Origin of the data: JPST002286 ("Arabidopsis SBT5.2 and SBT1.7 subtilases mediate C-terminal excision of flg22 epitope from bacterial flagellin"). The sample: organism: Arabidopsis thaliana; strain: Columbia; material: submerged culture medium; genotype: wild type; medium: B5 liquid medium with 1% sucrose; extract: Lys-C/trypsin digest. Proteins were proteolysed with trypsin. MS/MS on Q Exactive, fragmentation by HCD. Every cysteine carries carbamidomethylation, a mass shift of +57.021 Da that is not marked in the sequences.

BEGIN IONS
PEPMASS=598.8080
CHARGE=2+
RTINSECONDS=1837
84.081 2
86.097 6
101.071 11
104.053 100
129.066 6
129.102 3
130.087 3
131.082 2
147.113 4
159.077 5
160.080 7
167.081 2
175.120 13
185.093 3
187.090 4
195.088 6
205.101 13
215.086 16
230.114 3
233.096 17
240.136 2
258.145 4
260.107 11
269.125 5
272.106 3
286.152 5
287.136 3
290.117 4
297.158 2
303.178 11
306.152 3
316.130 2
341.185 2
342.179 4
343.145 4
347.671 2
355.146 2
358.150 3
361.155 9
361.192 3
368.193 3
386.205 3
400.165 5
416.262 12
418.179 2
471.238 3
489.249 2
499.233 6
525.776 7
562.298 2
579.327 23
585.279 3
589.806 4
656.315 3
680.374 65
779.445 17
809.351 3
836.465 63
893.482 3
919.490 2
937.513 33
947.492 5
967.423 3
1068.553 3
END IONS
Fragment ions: Imm-L/I = 86.097 | a(2) = 101.071 | Imm-M = 104.053 | b(2) = 129.066 | TG-CO internal = 131.082 | TG internal = 159.077 | y(1) = 175.120 | MT-CO internal = 205.101 | MT-H2O internal = 215.086 | MT internal = 233.096 | TGV-H2O internal = 240.136 | TGV internal = 258.145 | b(3) = 260.107 | MTG-H2O internal = 272.106 | y(2)-NH3 = 286.152 | MTG internal = 290.117 | y(2) = 303.178 | b(4)-H2O = 343.145 | b(4) = 361.155 | b(5)-H2O = 400.165 | y(3) = 416.262 | b(5) = 418.179 | b(6)-H2O = 499.233 | y(9)-H2O++ = 525.776 | y(4)-NH3 = 562.298 | y(4) = 579.327 | parent-H2O++ = 589.806 | y(5) = 680.374 | y(6) = 779.445 | y(7) = 836.465 | y(8) = 937.513 | y(9) = 1068.553
ID: GAMTGVTYIQR
Confidence: 99%
Modifications: none
Molecular formula: C51H85N15O16S
Calculated monoisotopic mass: 1195.6019 Da
Cleavages seen: 9 of 10
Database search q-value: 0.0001
Protein match: DUF3455 domain-containing protein (PSPTO_5175, Q87UW7)
Protein positions: 131-141
Measured neutral mass: 1195.601 Da
Probable second peptide in the scan: GHYLNATAGTCEEMIK/3 at m/z 598.94, with y(1) = 147.113 | b(2) = 195.088 | b(3) = 358.150 | b(4) = 471.238 | b(5) = 585.279 | b(6) = 656.315 | y(6) = 809.351 | y(8) = 967.423